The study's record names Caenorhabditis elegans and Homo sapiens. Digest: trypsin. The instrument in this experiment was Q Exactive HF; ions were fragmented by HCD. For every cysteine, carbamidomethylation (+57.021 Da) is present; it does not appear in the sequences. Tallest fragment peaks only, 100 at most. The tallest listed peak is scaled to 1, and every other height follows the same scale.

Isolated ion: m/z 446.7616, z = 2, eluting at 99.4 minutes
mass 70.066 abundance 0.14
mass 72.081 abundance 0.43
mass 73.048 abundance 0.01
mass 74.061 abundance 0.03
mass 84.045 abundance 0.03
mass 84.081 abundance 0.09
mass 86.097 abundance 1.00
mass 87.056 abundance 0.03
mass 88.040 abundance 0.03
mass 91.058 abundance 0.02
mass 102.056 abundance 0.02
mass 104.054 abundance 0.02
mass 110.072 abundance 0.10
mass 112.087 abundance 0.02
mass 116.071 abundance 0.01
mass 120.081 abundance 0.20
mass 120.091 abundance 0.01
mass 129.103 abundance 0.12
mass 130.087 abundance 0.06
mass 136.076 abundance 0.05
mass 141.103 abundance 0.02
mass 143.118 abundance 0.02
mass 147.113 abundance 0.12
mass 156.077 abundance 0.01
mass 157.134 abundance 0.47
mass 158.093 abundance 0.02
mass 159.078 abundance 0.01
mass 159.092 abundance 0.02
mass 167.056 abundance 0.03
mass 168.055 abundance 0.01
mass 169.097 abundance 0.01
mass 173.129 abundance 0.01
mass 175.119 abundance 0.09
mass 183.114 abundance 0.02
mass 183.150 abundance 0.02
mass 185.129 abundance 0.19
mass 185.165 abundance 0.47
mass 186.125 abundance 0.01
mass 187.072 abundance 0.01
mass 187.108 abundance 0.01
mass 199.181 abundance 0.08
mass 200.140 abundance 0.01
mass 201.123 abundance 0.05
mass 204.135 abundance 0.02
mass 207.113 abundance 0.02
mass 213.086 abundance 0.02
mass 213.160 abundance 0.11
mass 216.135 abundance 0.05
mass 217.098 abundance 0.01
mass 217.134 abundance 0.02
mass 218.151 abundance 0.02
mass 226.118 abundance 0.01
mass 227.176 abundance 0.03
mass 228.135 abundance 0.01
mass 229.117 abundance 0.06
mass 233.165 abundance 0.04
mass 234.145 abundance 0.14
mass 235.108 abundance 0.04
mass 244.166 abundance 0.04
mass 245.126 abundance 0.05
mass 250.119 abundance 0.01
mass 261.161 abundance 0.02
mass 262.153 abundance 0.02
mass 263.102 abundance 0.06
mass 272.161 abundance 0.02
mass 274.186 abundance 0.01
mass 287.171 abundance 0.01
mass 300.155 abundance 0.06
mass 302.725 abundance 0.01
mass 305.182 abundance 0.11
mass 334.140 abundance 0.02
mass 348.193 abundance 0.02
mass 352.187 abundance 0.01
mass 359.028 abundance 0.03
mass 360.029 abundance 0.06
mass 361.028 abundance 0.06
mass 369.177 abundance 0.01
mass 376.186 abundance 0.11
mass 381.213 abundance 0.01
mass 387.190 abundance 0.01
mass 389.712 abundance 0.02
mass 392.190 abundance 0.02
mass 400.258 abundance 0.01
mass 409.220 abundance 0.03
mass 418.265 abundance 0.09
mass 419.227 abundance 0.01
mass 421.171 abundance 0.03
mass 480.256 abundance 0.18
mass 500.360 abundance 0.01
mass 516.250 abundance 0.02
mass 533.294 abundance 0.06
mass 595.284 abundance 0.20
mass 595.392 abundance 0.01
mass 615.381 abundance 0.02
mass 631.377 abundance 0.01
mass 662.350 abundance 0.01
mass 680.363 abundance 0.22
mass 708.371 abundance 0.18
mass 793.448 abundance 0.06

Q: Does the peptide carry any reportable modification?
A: Modifications to report: none.

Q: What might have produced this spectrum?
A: VLFDLASK
Conf.: very high, 99%

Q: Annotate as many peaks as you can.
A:
Imm-V	72.081
Imm-K-17	84.081
Imm-L/I	86.097
Imm-D	88.040
Imm-F	120.081
y(1)-18	129.103
y(1)-17	130.087
y(1)	147.113
int(LA-28)	157.134
int(AS)	159.078
int(LA)	185.129
a(2)	185.165
y(4)-17^2	201.123
b(2)	213.160
y(2)-18	216.135
int(DL)	229.117
int(LF-28)	233.165
y(2)	234.145
int(FD-28)	235.108
int(LF)	261.161
int(FD)	263.102
int(LAS)	272.161
y(3)-18	287.171
int(DLA)	300.155
y(3)	305.182
int(LFD)	376.186
int(DLAS)	387.190
y(4)-18	400.258
y(4)	418.265
y(5)	533.294
y(6)-18	662.350
y(6)	680.363
y(7)	793.448

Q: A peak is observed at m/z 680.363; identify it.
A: mz=680.363; ion=y(6); description=the last 6 residues (FDLASK), charge 1+

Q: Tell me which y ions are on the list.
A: y1, y2, y3, y4, y5, y6 and y7.

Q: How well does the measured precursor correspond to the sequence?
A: Theoretical m/z 446.7606; mass error +2.3 ppm.